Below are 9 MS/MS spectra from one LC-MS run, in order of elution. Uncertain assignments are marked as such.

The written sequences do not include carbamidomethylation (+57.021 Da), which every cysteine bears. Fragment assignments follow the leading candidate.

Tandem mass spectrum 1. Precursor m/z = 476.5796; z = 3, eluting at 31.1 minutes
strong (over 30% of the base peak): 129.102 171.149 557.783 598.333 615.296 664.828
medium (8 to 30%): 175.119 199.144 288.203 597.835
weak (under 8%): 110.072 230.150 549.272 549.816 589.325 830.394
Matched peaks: 175.119 -> y1 +R, 830.394 -> y7, 557.783 -> y9++ +QR, 615.296 -> y10++ +D, 664.828 -> y11++ +V, 199.144 -> b2 +VV, 598.333 -> b5 +DQR, 549.272 -> y9-NH3++, 171.149 -> a2
Candidates, best first:
#1 VVDQRPATEQER	90%
Precursor mass error: +0.4 ppm
Precursor neutral mass: 1426.717 Da

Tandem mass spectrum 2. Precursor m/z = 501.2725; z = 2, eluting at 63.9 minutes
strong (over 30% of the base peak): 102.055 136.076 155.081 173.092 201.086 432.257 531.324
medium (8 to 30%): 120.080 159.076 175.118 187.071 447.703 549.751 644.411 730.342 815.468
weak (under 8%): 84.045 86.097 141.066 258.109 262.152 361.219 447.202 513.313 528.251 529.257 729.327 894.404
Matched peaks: 175.118 -> y1 +R, 262.152 -> y2 +S, 361.219 -> y3 +V, 432.257 -> y4 +A, 531.324 -> y5 +V, 644.411 -> y6 +L, 815.468 -> y8 +GN, 187.071 -> b2 +AD, 513.313 -> y5-H2O, 159.076 -> a2, 86.097 -> imm. L/I
Candidates, best first:
#1 ADGNLVAVSR	99%
Precursor mass error: +0.3 ppm
Precursor neutral mass: 1000.530 Da

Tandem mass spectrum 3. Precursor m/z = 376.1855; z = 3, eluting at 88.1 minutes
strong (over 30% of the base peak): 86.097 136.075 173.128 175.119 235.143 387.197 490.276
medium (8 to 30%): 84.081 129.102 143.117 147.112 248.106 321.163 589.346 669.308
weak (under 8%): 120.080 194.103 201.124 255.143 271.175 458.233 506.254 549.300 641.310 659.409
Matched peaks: 175.119 -> y1 +R, 387.197 -> y3 +PD, 194.103 -> y3++, 458.233 -> y4 +A, 506.254 -> b3 +RYW, 669.308 -> b4 +Y, 136.075 -> imm. Y
Candidates, best first:
#1 RYWYAPDR	98%
Precursor mass error: -0.8 ppm
Precursor neutral mass: 1125.535 Da

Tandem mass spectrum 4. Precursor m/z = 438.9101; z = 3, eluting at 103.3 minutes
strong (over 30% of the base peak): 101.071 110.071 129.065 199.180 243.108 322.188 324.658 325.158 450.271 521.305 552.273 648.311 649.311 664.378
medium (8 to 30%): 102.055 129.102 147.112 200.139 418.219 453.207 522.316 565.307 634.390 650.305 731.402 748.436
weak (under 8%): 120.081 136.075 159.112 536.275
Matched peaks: 147.112 -> y1 +K, 565.307 -> y4 +DRF, 664.378 -> y5 +V, 453.207 -> b4, 552.273 -> b5 +V, 129.102 -> y1-H2O, 110.071 -> imm. H, 120.081 -> imm. F
Candidates, best first:
#1 HSIDVVVDRFK	99%
Precursor mass error: -0.5 ppm
Precursor neutral mass: 1313.708 Da

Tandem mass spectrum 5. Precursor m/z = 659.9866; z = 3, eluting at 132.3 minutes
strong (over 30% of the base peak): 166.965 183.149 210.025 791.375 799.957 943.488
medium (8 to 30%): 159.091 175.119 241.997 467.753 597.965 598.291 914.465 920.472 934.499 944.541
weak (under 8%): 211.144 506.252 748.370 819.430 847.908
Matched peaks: 175.119 -> y1 +R, 506.252 -> y4 +HGH, 748.370 -> y6 +LE, 819.430 -> y7 +A, 920.472 -> y8 +T, 791.375 -> y14++, 847.908 -> y15++ +L, 597.965 -> y16+++ +P
Candidates, best first:
#1 DAPLSSDMQLTALEHGHR	90%
Precursor mass error: +0.3 ppm
Precursor neutral mass: 1976.938 Da

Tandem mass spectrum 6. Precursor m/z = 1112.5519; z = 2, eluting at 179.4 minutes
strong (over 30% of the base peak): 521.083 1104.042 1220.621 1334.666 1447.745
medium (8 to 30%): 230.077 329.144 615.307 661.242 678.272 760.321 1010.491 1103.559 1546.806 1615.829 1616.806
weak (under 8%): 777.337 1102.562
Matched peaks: 1010.491 -> y9, 1220.621 -> y11 +PL, 1334.666 -> y12 +N, 1447.745 -> y13 +I, 1546.806 -> y14 +V, 230.077 -> b2 +DN, 329.144 -> b3 +V, 678.272 -> b6 +EGY, 777.337 -> b7 +V, 661.242 -> b6-NH3
Candidates, best first:
#1 DNVEGYVINPLTNNNFATTK	90%
Precursor mass error: +3.8 ppm
Precursor neutral mass: 2223.089 Da

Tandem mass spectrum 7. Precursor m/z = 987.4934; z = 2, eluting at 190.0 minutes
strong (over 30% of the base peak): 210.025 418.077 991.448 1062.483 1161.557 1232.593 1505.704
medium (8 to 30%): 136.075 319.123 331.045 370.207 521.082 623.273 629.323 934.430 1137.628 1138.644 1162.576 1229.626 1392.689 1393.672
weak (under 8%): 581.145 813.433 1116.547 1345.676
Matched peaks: 623.273 -> y5, 934.430 -> y8 +PVD, 991.448 -> y9 +G, 1062.483 -> y10 +A, 1161.557 -> y11 +V, 1232.593 -> y12 +A, 1345.676 -> y13 +L, 1505.704 -> y14 +C, 370.207 -> b5, 813.433 -> b9, 1137.628 -> b13
Candidates, best first:
#1 GGLAAVCLAVAGPVDGDEFR	99%
Precursor mass error: +2.3 ppm
Precursor neutral mass: 1972.972 Da

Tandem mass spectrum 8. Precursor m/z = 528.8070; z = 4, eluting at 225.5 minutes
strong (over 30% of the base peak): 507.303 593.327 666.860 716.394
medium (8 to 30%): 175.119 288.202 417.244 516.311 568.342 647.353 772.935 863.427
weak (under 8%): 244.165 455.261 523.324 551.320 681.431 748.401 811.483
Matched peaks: 175.119 -> y1 +R, 507.303 -> y8++, 593.327 -> y10++ +GD, 666.860 -> y11++ +F, 716.394 -> y12++ +V, 772.935 -> y13++ +I, 455.261 -> b5, 568.342 -> b6 +L, 681.431 -> b7 +I, 551.320 -> b6-NH3
Candidates, best first:
#1 VGLGQLIVFGDWISRPAKR	90%
Precursor mass error: -0.7 ppm
Precursor neutral mass: 2111.199 Da

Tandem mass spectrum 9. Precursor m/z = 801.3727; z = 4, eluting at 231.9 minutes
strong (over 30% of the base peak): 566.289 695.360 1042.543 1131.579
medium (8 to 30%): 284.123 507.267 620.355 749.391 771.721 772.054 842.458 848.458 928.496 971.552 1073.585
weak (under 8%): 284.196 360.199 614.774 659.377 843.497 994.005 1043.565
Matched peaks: 360.199 -> y3 +QGR, 507.267 -> y4 +F, 620.355 -> y5 +L, 749.391 -> y6 +E, 848.458 -> y7 +V, 1131.579 -> y10 +PGE, 566.289 -> y10++, 284.196 -> b3 +AIV, 284.123 -> internal PGE
Candidates, best first:
#1 AIVAGASCVMMGSMFAGTEEAPGEVELFQGR	60%
#2 anything else	40%
Precursor neutral mass: 3201.462 Da

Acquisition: The material is from Pseudomonas putida KT2440. Protein digestion was performed with trypsin. Analysis was carried out on LTQ Orbitrap XL.